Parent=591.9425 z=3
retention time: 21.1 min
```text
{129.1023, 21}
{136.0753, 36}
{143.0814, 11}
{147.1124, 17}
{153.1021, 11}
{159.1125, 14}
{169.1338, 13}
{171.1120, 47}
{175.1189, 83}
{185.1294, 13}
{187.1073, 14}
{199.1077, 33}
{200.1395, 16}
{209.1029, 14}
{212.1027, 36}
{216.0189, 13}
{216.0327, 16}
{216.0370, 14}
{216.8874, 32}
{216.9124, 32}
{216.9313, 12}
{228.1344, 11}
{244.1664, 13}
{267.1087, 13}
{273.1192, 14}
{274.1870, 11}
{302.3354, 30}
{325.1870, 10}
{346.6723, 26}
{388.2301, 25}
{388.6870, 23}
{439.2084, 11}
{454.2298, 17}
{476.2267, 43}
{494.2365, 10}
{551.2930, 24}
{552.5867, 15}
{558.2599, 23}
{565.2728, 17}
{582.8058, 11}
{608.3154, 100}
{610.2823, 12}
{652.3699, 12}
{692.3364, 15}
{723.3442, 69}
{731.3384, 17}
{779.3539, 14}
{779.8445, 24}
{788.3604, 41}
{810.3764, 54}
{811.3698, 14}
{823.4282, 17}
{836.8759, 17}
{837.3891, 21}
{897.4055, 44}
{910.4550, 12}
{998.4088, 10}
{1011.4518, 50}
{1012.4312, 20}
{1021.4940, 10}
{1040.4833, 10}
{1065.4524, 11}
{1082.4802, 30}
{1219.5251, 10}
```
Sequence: TPNIEHANSSDGYNVR, confident, 99%
Elemental formula: C73H112N24O28 | Monoisotopic mass: 1772.8078 Da | Bond coverage: 13 of 15
Labelled peaks: 608.3154 -> y5, 175.1189 -> y1, 723.3442 -> y6, 810.3764 -> y7, 1011.4518 -> y9, 171.1120 -> a2, 897.4055 -> y8, 788.3604 -> y14^2, 212.1027 -> int PN, 136.0753 -> imm. Y, 199.1077 -> b2, 1082.4802 -> y10, 346.6723 -> b6^2, 388.2301 -> y3, 779.8445 -> y14-NH3^2, 551.2930 -> y4, 558.2599 -> y15^3, 731.3384 -> y13^2, 454.2298 -> int PNIE, 200.1395 -> int NI-CO, 692.3364 -> b6, 779.3539 -> y14-H2O^2, 273.1192 -> int ANS, 209.1029 -> int HA, 267.1087 -> int EH, 1065.4524 -> y10-NH3, 274.1870 -> y2, 228.1344 -> int NI, 439.2084 -> b8^2, 325.1870 -> int PNI, 494.2365 -> int NIEH

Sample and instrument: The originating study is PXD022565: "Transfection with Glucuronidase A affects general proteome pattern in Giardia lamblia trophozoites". Organism of origin: Giardia duodenalis assemblage B. Recorded for this sample: strain: WBC6; material: trophozoites; genotype: wild type (untransfected); medium: modified TYI-S-33. The digestion used trypsin. Mass spectrometer Q Exactive HF, fragmentation HCD.